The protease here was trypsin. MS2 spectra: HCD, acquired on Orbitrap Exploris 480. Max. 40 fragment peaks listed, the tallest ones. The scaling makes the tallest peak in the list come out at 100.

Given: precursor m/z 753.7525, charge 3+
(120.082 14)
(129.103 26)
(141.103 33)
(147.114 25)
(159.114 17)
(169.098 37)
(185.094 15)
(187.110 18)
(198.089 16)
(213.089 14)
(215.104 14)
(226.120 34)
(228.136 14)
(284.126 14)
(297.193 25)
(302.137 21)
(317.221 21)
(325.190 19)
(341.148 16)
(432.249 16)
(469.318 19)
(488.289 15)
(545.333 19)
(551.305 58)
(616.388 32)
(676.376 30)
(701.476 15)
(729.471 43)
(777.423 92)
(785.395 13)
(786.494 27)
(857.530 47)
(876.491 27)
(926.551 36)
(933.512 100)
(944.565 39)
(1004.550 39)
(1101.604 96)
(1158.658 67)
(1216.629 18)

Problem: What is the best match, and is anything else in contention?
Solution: {"KLNLFIGASVDPAGVTMIDAVK": "firm"}

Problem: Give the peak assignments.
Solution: y1 (147.114) | y3 (317.221) | y3(2+) (159.114) | y4 (432.249) | y5 (545.333) | y6 (676.376) | y7 (777.423) | y8 (876.491) | y9 (933.512) | y10 (1004.550) | y11 (1101.604) | y11(2+) (551.305) | y12 (1216.629) | b4 (469.318) | b5 (616.388) | b6 (729.471) | b7 (786.494) | b8 (857.530) | b9 (944.565) | b11 (1158.658) | y1-H2O (129.103) | b9-H2O (926.551) | a6 (701.476) | PA-CO internal (141.103) | PA internal (169.098) | DP-CO internal (185.094) | SV internal (187.110) | DP internal (213.089) | VD internal (215.104) | PAG internal (226.120) | LN internal (228.136) | DPA internal (284.126) | SVD internal (302.137) | PAGV internal (325.190) | DPAG internal (341.148) | LNLF internal (488.289) | imm. F (120.082)